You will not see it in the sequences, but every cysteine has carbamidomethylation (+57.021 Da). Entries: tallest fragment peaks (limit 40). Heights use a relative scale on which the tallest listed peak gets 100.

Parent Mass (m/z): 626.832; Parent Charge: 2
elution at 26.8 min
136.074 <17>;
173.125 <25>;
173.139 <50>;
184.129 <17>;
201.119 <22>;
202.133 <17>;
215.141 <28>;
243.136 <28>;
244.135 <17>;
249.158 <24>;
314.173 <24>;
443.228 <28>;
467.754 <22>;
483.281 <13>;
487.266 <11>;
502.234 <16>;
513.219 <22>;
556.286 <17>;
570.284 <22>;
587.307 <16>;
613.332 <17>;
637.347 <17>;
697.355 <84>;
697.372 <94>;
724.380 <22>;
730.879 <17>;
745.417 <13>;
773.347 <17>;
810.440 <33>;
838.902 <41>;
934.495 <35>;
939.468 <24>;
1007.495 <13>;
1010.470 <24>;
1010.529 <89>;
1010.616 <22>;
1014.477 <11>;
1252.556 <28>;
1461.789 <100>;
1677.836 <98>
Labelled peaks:
697.372  y5
810.440  y6
1010.529  y8
570.284  y9++
243.136  b2
314.173  b3
215.141  a2
136.074  Y immonium
Candidate: LEAELPVYYR 95%
Modified residues: none; Molecular formula: C59H89N13O17; Theoretical neutral mass: 1251.6499 Da; Matched intensity: 27%; Cleavages seen: 5 of 9; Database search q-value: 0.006; Taxon: Opisthorchis viverrini; Neutral mass: 1251.649 Da

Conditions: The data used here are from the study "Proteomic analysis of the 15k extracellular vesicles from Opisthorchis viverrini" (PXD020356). Sample: Opisthorchis viverrini. The sample: material: extracellular vesicles pelleting at 15,000 g (microvesicles); extract: EV cargo (luminal) proteins. The digestion used trypsin. Source instrument: TripleTOF 6600.